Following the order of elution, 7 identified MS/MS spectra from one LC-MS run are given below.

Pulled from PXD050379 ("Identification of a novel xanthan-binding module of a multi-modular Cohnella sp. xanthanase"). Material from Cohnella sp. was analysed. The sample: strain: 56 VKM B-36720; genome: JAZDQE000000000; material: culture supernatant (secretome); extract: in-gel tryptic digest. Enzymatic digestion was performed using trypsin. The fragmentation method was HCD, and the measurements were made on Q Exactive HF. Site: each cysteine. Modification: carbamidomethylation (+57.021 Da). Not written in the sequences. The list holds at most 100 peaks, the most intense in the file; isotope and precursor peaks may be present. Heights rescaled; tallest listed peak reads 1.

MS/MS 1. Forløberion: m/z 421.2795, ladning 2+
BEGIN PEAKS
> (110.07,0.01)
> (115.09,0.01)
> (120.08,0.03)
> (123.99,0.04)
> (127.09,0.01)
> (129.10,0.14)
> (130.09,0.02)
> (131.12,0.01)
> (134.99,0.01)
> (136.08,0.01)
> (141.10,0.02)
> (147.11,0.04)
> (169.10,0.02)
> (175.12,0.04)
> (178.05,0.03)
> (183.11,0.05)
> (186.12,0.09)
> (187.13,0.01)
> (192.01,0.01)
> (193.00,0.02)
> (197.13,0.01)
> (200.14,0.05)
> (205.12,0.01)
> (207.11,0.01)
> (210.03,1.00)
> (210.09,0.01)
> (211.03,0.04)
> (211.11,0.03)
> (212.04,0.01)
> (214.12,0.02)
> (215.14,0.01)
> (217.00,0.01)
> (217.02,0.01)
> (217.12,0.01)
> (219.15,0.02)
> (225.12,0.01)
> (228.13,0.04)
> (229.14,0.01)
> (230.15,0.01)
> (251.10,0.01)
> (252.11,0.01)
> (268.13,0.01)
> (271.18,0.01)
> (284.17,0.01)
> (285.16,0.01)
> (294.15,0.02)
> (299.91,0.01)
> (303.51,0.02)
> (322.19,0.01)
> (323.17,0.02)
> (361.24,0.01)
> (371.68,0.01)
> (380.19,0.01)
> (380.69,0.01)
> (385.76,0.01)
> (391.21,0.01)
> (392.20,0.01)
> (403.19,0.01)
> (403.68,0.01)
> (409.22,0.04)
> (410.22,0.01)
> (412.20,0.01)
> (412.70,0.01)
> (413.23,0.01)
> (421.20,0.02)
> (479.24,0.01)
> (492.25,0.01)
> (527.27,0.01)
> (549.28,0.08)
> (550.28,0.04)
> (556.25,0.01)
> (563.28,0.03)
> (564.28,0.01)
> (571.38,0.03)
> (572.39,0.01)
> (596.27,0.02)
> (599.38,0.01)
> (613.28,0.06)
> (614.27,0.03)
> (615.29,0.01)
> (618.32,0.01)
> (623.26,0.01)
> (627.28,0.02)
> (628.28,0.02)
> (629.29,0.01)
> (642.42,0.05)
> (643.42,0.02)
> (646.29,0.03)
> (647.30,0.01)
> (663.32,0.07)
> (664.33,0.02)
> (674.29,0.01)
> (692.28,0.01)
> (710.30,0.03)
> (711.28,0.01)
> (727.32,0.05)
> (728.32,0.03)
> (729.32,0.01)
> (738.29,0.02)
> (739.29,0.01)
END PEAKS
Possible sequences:
#1 AKAPLTIK (confidence 0.90)
Molecular formula: C39H72N10O10 | Mass error: +1.4 ppm | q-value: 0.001 | Observed mass: 840.544 Da
Peak annotations: y1 (147.11), y3 (361.24), y5 (571.38), y6 (642.42), y7^2 (385.76), b2 (200.14), b3 (271.18), y1-H2O (129.10), y1-NH3 (130.09), b2-NH3 (183.11), y5+i (572.39), y6+i (643.42)

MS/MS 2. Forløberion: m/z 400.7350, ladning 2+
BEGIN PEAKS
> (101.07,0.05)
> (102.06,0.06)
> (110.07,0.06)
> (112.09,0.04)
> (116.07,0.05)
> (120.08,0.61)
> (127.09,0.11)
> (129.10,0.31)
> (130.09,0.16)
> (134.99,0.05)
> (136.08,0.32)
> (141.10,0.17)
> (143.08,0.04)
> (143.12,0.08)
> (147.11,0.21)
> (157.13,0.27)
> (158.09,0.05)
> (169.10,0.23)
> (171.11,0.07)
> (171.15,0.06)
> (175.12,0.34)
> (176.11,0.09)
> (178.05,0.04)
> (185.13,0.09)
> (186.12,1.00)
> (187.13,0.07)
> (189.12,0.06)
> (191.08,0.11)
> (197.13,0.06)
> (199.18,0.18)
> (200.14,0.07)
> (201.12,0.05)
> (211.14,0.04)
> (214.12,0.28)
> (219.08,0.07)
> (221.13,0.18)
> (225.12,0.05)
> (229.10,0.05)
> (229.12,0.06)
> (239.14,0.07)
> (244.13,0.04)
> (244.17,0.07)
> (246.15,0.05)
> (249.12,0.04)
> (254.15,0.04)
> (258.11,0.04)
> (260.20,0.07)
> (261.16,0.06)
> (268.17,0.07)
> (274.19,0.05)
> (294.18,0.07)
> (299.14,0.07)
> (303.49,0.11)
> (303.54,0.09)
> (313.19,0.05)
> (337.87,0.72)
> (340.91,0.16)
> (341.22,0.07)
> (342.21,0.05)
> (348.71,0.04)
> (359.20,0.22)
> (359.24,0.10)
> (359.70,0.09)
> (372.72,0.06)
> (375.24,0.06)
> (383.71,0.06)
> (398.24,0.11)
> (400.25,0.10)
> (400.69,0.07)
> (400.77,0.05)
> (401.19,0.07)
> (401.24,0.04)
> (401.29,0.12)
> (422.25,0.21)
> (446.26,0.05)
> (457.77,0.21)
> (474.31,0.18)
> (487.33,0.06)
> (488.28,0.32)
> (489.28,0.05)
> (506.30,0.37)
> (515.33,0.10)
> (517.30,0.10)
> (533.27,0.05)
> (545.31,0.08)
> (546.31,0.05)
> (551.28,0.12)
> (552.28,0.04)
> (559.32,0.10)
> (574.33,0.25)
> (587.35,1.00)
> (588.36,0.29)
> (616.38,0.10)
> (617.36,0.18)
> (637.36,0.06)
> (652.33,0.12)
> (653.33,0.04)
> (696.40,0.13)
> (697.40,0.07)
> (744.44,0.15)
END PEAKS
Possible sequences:
#1 NVVELAR (confidence 0.95)
Molecular formula: C34H61N11O11 | Mass error: +0.3 ppm | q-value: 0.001 | Observed mass: 799.455 Da
Peak annotations: y1 (175.12), y2 (246.15), y3 (359.24), y4 (488.28), y5 (587.35), y5^2 (294.18), b2 (214.12), b3 (313.19), y1-NH3 (158.09), y3-NH3 (342.21), a2 (186.12), imm(E) (102.06), imm(R-NH3) (112.09), a2+i (187.13), y5+i (588.36)

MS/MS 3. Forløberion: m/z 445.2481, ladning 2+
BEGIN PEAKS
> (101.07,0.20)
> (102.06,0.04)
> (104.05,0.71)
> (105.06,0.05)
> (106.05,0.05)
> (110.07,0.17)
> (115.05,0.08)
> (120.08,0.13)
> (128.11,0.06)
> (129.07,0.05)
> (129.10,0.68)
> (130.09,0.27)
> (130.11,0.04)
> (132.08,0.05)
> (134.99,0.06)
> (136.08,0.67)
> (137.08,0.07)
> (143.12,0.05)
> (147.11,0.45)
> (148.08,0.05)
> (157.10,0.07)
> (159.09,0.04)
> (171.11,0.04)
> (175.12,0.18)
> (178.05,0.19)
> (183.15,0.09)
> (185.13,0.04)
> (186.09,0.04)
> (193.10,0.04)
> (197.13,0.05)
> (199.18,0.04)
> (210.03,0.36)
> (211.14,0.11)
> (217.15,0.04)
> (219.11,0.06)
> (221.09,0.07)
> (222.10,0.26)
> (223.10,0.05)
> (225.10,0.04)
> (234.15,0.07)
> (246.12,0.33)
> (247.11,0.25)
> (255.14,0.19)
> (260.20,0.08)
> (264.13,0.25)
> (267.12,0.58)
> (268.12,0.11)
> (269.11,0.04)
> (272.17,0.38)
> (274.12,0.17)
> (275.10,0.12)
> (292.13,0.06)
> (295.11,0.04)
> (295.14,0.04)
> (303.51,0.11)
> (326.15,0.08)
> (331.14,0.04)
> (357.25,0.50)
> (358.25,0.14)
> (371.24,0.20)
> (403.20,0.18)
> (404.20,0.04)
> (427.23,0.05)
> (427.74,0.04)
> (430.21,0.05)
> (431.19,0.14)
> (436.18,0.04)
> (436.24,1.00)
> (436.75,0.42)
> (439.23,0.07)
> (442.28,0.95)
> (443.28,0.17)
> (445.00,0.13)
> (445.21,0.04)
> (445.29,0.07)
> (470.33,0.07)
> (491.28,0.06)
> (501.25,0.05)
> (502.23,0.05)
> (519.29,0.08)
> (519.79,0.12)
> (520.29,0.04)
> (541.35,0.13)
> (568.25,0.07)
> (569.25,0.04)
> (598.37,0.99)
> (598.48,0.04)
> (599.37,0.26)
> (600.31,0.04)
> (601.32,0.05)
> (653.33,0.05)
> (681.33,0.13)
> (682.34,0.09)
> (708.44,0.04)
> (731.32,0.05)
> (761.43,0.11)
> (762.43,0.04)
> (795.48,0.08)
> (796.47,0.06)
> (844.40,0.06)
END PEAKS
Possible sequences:
#1 QYGVAVPR (confidence 0.99)
Molecular formula: C40H64N12O11 | Mass error: -0.1 ppm | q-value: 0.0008 | Observed mass: 888.482 Da
Peak annotations: y1 (175.12), y2 (272.17), y3 (371.24), y4 (442.28), y5 (541.35), y6 (598.37), y7 (761.43), b2 (292.13), y2-NH3 (255.14), b2-H2O (274.12), b2-NH3 (275.10), b3-H2O (331.14), b4-H2O (430.21), b4-NH3 (431.19), b5-H2O (501.25), b5-NH3 (502.23), b6-H2O (600.31), a1 (101.07), a2 (264.13), precursor-H2O^2 (436.24), int. GV-CO (129.10), int. VA-CO (143.12), int. GV (157.10), int. VA (171.11), int. YG-CO (193.10), int. VP (197.13), int. YG (221.09), imm(Y) (136.08), int. GV-CO+i (130.11), imm(Y)+i (137.08), precursor-H2O^2+i (436.75), y4+i (443.28), y6+i (599.37), y7+i (762.43)
Another precursor seems to contribute: MYGGQSTHIPLK (3+, m/z 444.56): y1 (147.11), y2 (260.20), b2 (295.11), y3 (357.25), y4 (470.33), y6 (708.44), y7 (795.48)

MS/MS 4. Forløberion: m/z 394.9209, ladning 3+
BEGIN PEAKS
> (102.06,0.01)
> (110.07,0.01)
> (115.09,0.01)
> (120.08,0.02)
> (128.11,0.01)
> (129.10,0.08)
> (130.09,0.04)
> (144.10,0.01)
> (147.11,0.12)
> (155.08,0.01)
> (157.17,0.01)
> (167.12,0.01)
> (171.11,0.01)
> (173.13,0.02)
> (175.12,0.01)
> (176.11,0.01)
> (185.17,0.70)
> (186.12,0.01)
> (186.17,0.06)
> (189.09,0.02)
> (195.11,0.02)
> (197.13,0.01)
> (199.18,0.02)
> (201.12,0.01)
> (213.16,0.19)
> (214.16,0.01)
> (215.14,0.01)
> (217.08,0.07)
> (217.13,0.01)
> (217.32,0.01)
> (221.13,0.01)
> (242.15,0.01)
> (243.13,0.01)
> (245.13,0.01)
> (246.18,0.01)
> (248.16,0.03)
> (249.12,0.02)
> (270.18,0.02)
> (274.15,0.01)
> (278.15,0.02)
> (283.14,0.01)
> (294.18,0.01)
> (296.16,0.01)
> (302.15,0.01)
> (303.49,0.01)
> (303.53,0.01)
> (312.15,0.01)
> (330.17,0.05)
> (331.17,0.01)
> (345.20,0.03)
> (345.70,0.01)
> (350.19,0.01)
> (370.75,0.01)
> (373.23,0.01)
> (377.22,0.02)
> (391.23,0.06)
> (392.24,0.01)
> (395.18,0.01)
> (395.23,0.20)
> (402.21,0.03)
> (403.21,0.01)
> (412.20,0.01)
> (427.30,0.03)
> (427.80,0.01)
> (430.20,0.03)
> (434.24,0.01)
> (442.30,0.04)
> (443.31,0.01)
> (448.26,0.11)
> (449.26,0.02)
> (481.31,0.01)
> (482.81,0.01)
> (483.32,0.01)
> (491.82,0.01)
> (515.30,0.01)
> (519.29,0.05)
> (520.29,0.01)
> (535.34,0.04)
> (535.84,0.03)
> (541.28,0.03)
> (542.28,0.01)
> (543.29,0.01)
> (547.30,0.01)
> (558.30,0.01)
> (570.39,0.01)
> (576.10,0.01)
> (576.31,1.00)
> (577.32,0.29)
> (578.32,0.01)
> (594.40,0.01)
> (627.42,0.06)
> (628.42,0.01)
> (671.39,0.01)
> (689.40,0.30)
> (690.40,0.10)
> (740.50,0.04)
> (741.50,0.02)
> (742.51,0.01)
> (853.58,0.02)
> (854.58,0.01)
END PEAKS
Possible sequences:
#1 LSELLGKPVVK (confidence 0.90)
Molecular formula: C55H99N13O15 | Mass error: +2.1 ppm | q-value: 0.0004 | Observed mass: 1181.741 Da
Peak annotations: y1 (147.11), y2 (246.18), y3^2 (173.13), y4 (442.30), y5 (570.39), y6 (627.42), y7 (740.50), y7^2 (370.75), y8 (853.58), y8^2 (427.30), y9^2 (491.82), y10^2 (535.34), b2 (201.12), b3 (330.17), y1-H2O (129.10), y1-NH3 (130.09), y9-H2O^2 (482.81), b3-H2O (312.15), imm(E) (102.06), b3+i (331.17), y4+i (443.31), y9-H2O^2+i (483.32), y10^2+i (535.84), y6+i (628.42), y7+i (741.50), y7+2i (742.51)
Another precursor seems to contribute: VLGAGPFK (2+, m/z 394.74): b2 (213.16), b3 (270.18), y2 (294.18), y3 (391.23), y4 (448.26), y5 (519.29), y6 (576.31), y7 (689.40)

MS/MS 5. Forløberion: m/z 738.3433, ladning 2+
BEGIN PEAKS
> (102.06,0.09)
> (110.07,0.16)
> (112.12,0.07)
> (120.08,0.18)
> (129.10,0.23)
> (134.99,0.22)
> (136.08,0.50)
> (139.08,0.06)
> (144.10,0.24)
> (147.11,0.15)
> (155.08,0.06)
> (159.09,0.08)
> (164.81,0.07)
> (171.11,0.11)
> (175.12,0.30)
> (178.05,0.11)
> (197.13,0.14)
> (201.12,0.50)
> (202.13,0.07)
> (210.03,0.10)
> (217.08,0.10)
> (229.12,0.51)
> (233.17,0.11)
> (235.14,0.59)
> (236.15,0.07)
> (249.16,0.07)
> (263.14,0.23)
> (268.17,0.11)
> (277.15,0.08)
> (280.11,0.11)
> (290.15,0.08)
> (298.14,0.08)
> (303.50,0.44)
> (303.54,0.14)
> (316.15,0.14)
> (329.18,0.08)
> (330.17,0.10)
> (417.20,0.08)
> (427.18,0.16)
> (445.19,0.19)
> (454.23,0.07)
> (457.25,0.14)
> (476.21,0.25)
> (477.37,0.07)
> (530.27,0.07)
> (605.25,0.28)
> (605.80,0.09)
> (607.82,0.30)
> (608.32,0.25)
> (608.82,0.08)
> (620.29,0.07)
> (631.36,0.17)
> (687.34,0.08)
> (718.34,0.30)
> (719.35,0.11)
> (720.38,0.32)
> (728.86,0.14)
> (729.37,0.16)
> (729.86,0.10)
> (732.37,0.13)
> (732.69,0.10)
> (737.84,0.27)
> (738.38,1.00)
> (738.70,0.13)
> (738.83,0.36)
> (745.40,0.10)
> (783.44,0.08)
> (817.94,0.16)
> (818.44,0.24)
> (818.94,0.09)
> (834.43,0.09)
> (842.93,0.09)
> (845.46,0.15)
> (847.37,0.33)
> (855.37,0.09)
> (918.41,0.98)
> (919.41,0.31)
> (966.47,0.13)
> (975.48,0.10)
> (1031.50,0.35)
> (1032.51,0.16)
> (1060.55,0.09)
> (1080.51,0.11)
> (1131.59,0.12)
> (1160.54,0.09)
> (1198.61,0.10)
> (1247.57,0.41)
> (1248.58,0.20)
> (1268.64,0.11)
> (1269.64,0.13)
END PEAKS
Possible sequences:
#1 VESEIAELEGEDR (confidence 0.90)
Molecular formula: C60H98N16O27 | Mass error: -4.5 ppm | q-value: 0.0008 | Observed mass: 1474.672 Da
Peak annotations: y1 (175.12), y2 (290.15), y4 (476.21), y5 (605.25), y6 (718.34), y7 (847.37), y8 (918.41), y9 (1031.50), y10 (1160.54), y11 (1247.57), b2 (229.12), b3 (316.15), b4 (445.19), b3-H2O (298.14), b4-H2O (427.18), a2 (201.12), imm(E) (102.06), a2+i (202.13), y6+i (719.35), y8+i (919.41), y11+i (1248.58)

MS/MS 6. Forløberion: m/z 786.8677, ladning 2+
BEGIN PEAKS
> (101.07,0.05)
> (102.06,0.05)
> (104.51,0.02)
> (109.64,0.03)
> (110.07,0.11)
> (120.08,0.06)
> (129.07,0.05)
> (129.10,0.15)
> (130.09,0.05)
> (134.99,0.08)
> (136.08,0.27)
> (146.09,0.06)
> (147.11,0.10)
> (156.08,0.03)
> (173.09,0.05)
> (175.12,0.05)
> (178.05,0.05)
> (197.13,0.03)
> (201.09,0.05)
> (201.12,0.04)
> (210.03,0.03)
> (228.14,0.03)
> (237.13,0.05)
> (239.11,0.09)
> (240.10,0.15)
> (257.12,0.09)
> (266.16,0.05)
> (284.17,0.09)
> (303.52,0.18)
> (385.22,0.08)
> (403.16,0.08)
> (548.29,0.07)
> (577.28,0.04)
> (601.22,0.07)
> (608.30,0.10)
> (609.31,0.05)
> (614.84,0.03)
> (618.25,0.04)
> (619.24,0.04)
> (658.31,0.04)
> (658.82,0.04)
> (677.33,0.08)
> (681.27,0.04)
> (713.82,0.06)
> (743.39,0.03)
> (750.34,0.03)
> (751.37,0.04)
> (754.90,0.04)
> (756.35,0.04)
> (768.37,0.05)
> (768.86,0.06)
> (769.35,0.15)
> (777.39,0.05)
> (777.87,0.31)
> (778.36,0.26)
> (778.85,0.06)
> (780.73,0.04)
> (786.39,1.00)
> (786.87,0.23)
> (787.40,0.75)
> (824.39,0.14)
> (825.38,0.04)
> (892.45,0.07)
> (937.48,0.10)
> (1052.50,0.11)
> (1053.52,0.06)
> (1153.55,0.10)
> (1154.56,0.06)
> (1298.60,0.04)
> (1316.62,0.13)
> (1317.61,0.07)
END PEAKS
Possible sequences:
#1 QQYTDLFEYTHK (confidence 0.99)
Molecular formula: C72H101N17O23 | Mass error: -3.0 ppm | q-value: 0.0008 | Observed mass: 1571.721 Da
Peak annotations: y1 (147.11), y2 (284.17), y3 (385.22), y4 (548.29), y5 (677.33), y6 (824.39), y7 (937.48), y8 (1052.50), y9 (1153.55), y9^2 (577.28), y10 (1316.62), b2 (257.12), b11^2 (713.82), y1-H2O (129.10), y1-NH3 (130.09), y2-H2O (266.16), y10-H2O (1298.60), b2-H2O (239.11), b2-NH3 (240.10), b3-NH3 (403.16), b5-H2O (618.25), b5-NH3 (619.24), a1 (101.07), precursor-H2O^2 (777.87), precursor^2 (786.87), imm(E) (102.06), imm(H) (110.07), imm(F) (120.08), imm(Y) (136.08), precursor-H2O^2+i (778.36), y9+i (1154.56)

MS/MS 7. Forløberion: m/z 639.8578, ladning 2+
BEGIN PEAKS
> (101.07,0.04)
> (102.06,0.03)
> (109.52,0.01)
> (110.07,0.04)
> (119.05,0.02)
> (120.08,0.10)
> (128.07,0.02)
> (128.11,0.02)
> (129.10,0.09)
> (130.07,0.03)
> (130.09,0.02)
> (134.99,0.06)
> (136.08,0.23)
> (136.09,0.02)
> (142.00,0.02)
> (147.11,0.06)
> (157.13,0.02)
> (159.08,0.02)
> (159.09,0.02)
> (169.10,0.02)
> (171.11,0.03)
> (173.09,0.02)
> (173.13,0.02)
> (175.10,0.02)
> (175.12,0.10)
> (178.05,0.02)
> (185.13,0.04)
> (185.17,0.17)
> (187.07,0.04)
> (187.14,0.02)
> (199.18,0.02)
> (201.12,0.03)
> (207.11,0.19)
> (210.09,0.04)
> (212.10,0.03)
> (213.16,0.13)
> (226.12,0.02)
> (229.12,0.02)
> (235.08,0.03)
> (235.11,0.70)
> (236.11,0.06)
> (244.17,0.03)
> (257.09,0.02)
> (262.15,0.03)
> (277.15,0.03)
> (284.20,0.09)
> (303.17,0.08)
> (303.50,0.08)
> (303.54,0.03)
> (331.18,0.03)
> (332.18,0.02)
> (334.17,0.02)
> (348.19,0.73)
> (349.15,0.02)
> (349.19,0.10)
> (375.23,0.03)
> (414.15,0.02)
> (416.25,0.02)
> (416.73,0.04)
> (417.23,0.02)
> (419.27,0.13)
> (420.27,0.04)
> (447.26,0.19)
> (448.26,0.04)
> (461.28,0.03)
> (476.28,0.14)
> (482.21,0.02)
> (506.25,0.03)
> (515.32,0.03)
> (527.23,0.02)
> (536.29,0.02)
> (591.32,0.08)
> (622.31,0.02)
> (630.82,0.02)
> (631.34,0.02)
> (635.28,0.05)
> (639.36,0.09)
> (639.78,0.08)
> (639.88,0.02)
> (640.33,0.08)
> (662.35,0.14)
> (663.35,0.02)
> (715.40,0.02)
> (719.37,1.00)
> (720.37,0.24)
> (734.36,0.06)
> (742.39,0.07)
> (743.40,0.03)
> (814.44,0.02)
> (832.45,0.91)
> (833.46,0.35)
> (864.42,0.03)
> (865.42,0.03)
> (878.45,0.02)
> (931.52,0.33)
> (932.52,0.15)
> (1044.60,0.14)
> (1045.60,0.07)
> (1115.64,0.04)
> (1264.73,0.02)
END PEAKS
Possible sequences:
#1 YALVIGADTLSR (confidence 0.99)
Molecular formula: C57H95N15O18 | Mass error: +2.4 ppm | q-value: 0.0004 | Observed mass: 1277.701 Da
Peak annotations: y1 (175.12), y2 (262.15), y3 (375.23), y4 (476.28), y5 (591.32), y6 (662.35), y7 (719.37), y8 (832.45), y8^2 (416.73), y9 (931.52), y10 (1044.60), y11 (1115.64), b2 (235.11), b3 (348.19), b4 (447.26), y8-H2O (814.44), a2 (207.11), a4 (419.27), precursor-NH3^2 (631.34), int. AL-CO (157.13), int. AD-CO (159.08), int. IG (171.11), int. LS-CO (173.13), int. AL (185.13), int. LV-CO (185.17), int. AD (187.07), int. LS (201.12), int. LV (213.16), int. ALV (284.20), imm(Y) (136.08), b2+i (236.11), b3+i (349.19), y8^2+i (417.23), a4+i (420.27), b4+i (448.26), y6+i (663.35), y7+i (720.37), y8+i (833.46), y9+i (932.52), y10+i (1045.60)